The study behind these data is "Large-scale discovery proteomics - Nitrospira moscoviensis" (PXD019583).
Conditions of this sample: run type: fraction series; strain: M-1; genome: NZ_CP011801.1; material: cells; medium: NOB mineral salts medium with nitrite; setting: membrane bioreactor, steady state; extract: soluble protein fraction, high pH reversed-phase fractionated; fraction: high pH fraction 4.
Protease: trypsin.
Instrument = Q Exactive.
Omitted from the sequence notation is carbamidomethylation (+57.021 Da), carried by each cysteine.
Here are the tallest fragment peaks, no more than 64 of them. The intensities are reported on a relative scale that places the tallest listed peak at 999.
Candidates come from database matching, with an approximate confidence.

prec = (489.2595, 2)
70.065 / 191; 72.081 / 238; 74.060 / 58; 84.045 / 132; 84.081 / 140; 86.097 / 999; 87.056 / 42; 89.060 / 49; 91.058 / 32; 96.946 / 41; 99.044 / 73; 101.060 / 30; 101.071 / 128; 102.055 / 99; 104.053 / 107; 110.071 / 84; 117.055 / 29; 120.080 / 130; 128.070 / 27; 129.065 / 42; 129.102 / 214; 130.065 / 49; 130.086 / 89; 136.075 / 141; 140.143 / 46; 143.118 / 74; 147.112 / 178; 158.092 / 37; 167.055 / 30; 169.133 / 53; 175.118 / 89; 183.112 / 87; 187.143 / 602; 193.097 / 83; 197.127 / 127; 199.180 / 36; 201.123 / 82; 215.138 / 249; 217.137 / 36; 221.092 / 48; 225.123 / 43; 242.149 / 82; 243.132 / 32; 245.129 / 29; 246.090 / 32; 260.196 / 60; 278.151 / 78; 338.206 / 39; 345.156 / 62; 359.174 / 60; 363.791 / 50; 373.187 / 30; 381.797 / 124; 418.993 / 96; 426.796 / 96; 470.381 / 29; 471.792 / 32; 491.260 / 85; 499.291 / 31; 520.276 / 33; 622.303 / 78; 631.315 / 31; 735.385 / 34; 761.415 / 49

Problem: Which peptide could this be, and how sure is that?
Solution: ELLMNVMK (almost certain)

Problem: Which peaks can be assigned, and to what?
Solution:
| m/z | ion |
|---|---|
| 86.097 | Imm-L/I |
| 215.138 | a2 |
| 72.081 | Imm-V |
| 129.102 | y1-H2O |
| 147.112 | y1 |
| 84.081 | Imm-K-NH3 |
| 84.045 | Imm-E-H2O |
| 104.053 | Imm-M |
| 102.055 | a1 |
| 130.086 | y1-NH3 |
| 491.260 | y4 |
| 622.303 | y5 |
| 278.151 | y2 |
| 345.156 | int(MNV) |
| 359.174 | int(LMN) |
| 225.123 | b2-H2O |
| 87.056 | Imm-N |
| 338.206 | b3-H2O |
| 735.385 | y6 |
| 243.132 | b2 |

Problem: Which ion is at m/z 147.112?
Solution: The signal at m/z 147.112 is annotated y1: the last residue (K), charge 1+.

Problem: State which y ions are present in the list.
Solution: y1, y2, y4, y5 and y6.

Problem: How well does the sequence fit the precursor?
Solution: The deviation from the calculated m/z of 489.2616 is -4.2 ppm.